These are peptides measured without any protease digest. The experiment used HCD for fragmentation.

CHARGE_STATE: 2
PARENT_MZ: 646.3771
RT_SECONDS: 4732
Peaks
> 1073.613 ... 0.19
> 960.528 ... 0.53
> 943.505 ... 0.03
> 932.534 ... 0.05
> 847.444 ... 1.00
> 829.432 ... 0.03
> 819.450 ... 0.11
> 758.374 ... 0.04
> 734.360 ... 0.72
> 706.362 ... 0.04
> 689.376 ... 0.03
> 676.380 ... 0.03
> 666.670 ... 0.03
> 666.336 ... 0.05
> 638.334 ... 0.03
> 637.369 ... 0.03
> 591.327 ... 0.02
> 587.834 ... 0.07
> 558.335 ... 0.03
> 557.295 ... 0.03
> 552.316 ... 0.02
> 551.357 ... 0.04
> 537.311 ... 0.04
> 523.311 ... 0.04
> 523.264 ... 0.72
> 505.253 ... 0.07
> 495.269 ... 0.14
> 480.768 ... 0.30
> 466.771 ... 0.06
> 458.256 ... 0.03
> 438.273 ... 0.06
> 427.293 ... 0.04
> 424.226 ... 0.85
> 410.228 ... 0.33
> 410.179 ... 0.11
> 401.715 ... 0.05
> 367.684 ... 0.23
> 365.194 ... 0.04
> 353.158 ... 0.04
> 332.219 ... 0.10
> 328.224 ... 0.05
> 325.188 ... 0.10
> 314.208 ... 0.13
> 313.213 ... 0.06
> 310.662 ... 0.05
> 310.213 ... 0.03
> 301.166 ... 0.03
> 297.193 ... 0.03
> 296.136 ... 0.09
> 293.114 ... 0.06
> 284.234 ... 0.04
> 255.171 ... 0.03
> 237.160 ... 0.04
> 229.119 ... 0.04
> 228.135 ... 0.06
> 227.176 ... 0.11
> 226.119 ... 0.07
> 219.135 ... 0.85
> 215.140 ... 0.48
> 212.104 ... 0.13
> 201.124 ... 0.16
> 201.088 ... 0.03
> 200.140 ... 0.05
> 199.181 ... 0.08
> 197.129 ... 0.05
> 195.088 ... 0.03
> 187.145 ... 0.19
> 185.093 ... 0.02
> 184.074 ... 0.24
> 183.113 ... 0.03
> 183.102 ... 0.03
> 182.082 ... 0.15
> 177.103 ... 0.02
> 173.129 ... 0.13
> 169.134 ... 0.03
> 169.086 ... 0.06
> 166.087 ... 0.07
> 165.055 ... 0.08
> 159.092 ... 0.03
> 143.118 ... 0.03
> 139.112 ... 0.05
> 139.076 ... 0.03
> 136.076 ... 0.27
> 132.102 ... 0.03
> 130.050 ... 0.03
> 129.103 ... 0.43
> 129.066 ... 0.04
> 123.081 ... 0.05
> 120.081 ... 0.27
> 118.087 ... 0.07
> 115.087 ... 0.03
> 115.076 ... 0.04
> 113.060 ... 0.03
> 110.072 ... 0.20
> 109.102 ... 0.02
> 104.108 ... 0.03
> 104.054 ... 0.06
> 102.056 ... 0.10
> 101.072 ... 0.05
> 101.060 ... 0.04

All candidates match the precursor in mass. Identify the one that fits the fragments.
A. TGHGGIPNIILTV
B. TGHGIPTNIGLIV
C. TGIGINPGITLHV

A
Matched fragment ions of the b and y series: 17 for A, 4 for B and 2 for C.

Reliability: 0.99
Explained peaks:
immonium H	110.072
y(1)	118.087
LT-CO internal	187.145
GH internal	195.088
LT-H2O internal	197.129
II-CO internal	199.181
NI-CO internal	200.140
y(2)-H2O	201.124
PN internal	212.104
LT internal	215.140
y(2)	219.135
II internal	227.176
NI internal	228.135
b(3)	296.136
ILT-H2O internal	310.213
b(7) 2+	310.662
y(3)-H2O	314.208
IPN internal	325.188
ILT internal	328.224
y(3)	332.219
b(4)	353.158
HGGI internal	365.194
b(8) 2+	367.684
b(5)	410.179
b(9) 2+	424.226
y(4)-H2O	427.293
IPNI internal	438.273
b(10) 2+	480.768
a(6)	495.269
b(6)-H2O	505.253
b(6)	523.264
b(11) 2+	537.311
PNIIL internal	551.357
y(11)-H2O 2+	558.335
b(12) 2+	587.834
precursor-H2O 2+	637.369
a(8)	706.362
b(8)	734.360
a(9)	819.450
b(9)-H2O	829.432
b(9)	847.444
a(10)	932.534
b(10)-NH3	943.505
b(10)	960.528
b(11)	1073.613